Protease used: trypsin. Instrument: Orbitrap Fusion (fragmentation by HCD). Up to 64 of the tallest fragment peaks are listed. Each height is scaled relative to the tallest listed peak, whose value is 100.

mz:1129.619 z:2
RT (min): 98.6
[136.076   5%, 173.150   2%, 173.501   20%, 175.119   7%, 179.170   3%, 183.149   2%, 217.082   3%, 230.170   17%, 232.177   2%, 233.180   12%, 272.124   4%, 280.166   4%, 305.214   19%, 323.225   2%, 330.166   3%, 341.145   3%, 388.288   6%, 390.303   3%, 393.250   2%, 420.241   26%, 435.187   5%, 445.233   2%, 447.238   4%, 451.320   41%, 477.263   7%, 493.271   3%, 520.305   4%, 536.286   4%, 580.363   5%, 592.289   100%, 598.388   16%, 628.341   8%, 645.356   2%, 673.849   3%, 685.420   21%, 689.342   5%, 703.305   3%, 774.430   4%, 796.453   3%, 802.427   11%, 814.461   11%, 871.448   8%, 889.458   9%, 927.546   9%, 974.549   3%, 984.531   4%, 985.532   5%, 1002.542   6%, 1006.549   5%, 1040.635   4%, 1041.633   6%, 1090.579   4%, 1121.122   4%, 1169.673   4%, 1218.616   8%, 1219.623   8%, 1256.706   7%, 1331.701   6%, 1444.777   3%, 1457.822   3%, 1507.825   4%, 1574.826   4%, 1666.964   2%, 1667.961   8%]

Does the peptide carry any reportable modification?
Yes. Reportable: a TMTpro tag on the N-terminus and a TMTpro tag on K15.

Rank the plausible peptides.
(+304.21)-DGDPLSISELLESFK(+304.21) (very high, 99%)

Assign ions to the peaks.
y1: 451.32
y2: 598.39
y3: 685.42
y4: 814.46
y5: 927.55
y6: 1040.64
y7: 1169.67
y8: 1256.71
y12: 1666.96
b1: 420.24
b2: 477.26
b3: 592.29
b4: 689.34
b5: 802.43
b6: 889.46
b7: 1002.54
b9: 1218.62
b10: 1331.70
b11: 1444.78
y4-H2O: 796.45
b6-H2O: 871.45
b7-H2O: 984.53
a5: 774.43
a7: 974.55
SE internal: 217.08
ISE internal: 330.17
tag ion: 305.21
b9 M+1: 1219.62

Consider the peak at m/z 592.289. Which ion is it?
You are looking at b3 at m/z 592.289, which corresponds to the first 3 residues (DGD), charge 1+.

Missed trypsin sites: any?
No missed cleavages.